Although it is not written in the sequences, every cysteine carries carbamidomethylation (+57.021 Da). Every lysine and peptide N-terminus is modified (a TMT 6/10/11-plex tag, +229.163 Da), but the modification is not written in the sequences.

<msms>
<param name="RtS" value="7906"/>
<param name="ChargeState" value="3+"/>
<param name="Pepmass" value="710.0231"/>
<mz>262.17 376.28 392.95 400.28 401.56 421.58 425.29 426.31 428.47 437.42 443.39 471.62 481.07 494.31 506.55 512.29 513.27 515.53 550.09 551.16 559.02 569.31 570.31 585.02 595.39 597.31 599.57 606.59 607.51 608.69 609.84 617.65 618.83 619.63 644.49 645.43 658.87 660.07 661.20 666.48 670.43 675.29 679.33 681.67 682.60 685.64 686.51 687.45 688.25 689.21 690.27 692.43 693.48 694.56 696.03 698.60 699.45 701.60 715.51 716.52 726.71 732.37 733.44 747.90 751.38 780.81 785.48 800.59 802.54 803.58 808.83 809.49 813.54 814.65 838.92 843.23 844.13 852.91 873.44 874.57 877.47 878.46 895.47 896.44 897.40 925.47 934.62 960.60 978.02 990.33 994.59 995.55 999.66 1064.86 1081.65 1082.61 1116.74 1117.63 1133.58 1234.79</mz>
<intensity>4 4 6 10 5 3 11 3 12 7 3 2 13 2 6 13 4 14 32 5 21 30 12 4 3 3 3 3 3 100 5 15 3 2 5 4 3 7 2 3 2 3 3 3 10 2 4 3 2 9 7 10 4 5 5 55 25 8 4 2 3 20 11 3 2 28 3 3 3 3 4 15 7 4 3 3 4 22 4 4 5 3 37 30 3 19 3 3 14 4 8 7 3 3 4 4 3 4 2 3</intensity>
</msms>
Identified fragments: 262.17 y2 | 425.29 y3 | 512.29 y4 | 569.31 y5 | 732.37 y6 | 895.47 y7 | 994.59 y8 | 400.28 b2 | 644.49 b4 | 715.51 b5 | 802.54 b6 | 960.60 b8 | 617.65 b11²⁺ | 780.81 b13²⁺ | 852.91 b15²⁺ | 494.31 y4-H2O | 877.47 y7-H2O | 515.53 b9-H2O²⁺ | 559.02 b10-H2O²⁺ | 608.69 b11-H2O²⁺ | 698.60 y13-H2O²⁺ or b12²⁺ | 426.31 y3 13C | 513.27 y4 13C | 570.31 y5 13C | 716.52 b5 13C | 733.44 y6 13C
Candidate sequences:
1. GIPFASASSSVYYGSYSR [99%]
Error: -0.0 ppm | Backbone bonds with an ion: 12 of 17 | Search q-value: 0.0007 | Protein: NF-kappa-B-activating protein (NKAP, Q8N5F7) | Neutral mass: 2127.047 Da | Residues whose order the peaks leave open: G1-I2, P3-F4, A7-S8, S17-R18

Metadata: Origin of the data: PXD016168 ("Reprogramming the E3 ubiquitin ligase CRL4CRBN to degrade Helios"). Taxon: Homo sapiens. Digestion protease: trypsin. Setup: Orbitrap Fusion Lumos, CID. MS2 resolution: low (0.5 m/z tolerance).